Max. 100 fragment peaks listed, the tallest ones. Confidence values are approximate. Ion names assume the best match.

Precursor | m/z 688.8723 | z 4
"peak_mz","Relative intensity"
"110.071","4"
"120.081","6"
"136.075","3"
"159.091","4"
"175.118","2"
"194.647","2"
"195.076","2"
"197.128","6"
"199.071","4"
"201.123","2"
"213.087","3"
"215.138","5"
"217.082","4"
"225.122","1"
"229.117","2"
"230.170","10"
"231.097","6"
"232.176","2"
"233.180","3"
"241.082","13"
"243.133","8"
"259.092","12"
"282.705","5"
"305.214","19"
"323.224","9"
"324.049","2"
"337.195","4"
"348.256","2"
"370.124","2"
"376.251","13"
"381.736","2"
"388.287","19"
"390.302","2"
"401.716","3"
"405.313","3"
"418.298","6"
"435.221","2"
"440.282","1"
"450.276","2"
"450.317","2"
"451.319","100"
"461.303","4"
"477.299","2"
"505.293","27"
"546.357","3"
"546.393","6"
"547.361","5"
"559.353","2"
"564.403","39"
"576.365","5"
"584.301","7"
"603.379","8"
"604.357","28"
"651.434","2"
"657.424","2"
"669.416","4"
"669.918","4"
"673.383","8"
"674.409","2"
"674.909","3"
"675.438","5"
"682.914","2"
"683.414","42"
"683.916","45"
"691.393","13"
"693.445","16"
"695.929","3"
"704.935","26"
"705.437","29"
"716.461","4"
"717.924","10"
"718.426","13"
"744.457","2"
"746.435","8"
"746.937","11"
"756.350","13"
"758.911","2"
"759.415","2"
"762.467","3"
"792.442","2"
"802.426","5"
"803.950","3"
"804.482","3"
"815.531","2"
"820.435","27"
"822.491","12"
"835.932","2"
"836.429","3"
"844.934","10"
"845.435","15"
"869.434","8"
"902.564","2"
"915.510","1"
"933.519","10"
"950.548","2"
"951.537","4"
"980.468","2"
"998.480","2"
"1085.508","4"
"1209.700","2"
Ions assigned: y1 (451.319) | b7++ M+1 (683.916) | b7++ (683.414) | y2 (564.403) | b3 (604.357) | b2 (505.293) | b5 (820.435) | whole tag (305.214) | y3 (693.445) | b10++ M+1 (845.435) | b4 (691.393) | internal EE-H2O (241.082) | b1 (376.251) | internal K[TMTpro]C[Trioxidation]GD (756.350) | internal EE (259.092) | y4 (822.491) | b6 (933.519) | b10++ (844.934) | internal EL (243.133) | b4-H2O (673.383) | internal K[TMTpro]C[Trioxidation] (584.301) | y2-H2O (546.393) | internal EE-CO (231.097) | b5-H2O (802.426) | internal EL-CO (215.138) | y2++ (282.705) | y3-H2O (675.438) | a3 (576.365) | y5 (951.537) | internal SE (217.082) | internal SE-H2O (199.071) | internal SELK[TMTpro] (762.467) | y4-H2O (804.482) | b10-NH3++ (836.429) | b7-H2O++ M+1 (674.909) | internal EV-CO (201.123) | b7-H2O++ (674.409) | b10-H2O++ (835.932) | a5 (792.442) | a2 (477.299) | a1 (348.256) | internal C[Trioxidation]GD (324.049) | internal EV (229.117) | b8++ M+1 (759.415) | b8++ (758.911) | b6-H2O (915.510) | internal EL-H2O (225.122)
Likeliest peptide: [TMTpro]-AEVSELK[TMTpro]C[Trioxidation]GDLEEELK[TMTpro]
Probability correct: 0.90
Could also be: none in contention
Modifications: a TMTpro tag on the N-terminus, a TMTpro tag on K7, trioxidation on C8 and a TMTpro tag on K16 | Formula: C99[13C]21H201N21[15N]6O42S | Theoretical neutral mass: 2751.4670 Da | Explained intensity: 67% | Bond coverage: 14 of 15 | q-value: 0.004 | Source protein: Tropomyosin alpha-4 chain (TPM4, P67936) | Precursor neutral mass: 2751.460 Da | Residues whose order the peaks leave open: G9-D10

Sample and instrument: Sample from Homo sapiens. Proteins were digested with trypsin. Setup: Orbitrap Exploris 480, HCD.